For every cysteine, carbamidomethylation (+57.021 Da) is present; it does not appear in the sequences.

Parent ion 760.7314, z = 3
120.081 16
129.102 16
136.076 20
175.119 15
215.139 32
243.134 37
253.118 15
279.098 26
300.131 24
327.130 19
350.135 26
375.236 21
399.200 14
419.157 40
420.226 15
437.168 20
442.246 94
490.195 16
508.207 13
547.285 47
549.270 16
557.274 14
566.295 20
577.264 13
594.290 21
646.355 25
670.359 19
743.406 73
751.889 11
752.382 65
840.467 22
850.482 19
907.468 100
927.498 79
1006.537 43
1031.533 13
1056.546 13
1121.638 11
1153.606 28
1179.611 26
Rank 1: IEAQNKKNEAFVFNVGDTVR via the M+1 peak (likely, 65%); alternatively IEAQNKKN[Deamidated]EAFVFNVGDTVR (long shot, 10%); alternatively IEAQN[Deamidated]KKNEAFVFNVGDTVR (long shot, 10%)
Labelled peaks for the first candidate:
y8	907.47
internal AQNK	442.25
b13-NH3++ 13C	752.38
y5	547.29
y9	1006.54
b2	243.13
a2	215.14
y10	1153.61
y6	646.36
y3	375.24
imm F	120.08
y1	175.12
b13-NH3++	751.89

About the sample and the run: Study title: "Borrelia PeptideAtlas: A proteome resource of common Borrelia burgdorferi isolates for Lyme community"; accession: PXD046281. Biological source: Borreliella burgdorferi. Experimental condition: run type: fraction series; strain: B31-5A4; extract: total proteome, high pH reversed-phase fractionation; fraction: fraction 5.